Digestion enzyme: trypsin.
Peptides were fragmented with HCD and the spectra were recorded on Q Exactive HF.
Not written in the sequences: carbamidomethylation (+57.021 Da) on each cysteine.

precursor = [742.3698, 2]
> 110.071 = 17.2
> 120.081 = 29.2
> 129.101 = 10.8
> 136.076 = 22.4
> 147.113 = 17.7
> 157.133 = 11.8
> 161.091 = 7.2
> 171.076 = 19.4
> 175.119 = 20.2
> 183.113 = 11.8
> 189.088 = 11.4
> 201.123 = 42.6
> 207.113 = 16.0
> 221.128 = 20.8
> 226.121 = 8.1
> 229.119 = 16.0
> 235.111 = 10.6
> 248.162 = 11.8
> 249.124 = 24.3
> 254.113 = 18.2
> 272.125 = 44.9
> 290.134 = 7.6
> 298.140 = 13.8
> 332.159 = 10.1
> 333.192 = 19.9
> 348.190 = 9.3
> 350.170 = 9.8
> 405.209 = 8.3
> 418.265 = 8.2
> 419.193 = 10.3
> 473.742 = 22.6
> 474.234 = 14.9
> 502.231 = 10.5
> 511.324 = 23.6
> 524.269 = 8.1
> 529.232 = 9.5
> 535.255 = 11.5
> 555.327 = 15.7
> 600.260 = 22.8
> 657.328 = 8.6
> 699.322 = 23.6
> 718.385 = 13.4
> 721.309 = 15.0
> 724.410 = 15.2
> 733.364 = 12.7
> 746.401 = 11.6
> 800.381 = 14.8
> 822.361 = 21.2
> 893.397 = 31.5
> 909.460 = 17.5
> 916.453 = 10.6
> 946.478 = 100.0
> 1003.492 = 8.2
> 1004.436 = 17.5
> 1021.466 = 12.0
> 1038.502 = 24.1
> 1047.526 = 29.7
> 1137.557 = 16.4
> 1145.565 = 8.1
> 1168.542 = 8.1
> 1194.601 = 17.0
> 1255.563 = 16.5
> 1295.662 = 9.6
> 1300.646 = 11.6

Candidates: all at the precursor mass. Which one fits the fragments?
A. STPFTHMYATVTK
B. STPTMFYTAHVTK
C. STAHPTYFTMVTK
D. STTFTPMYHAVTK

D, namely STTFTPMYHAVTK.

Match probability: 0.99
Fragment annotation: y1+ = 147.11, y2+ = 248.16, y4+ = 418.27, y5+ = 555.33, y6+ = 718.39, y8+ = 946.48, y8++ = 473.74, y9+ = 1047.53, y9++ = 524.27, y10+ = 1194.60, y11+ = 1295.66, b2+ = 189.09, b3+ = 290.13, y1-H2O+ = 129.10, b2-H2O+ = 171.08, b3-H2O+ = 272.13, b4-H2O+ = 419.19, a2+ = 161.09, precursor-H2O++ = 733.36, int. TTF-H2O = 332.16, int. TTF = 350.17, int. PMYHA = 600.26, immonium H = 110.07, immonium F = 120.08, immonium Y = 136.08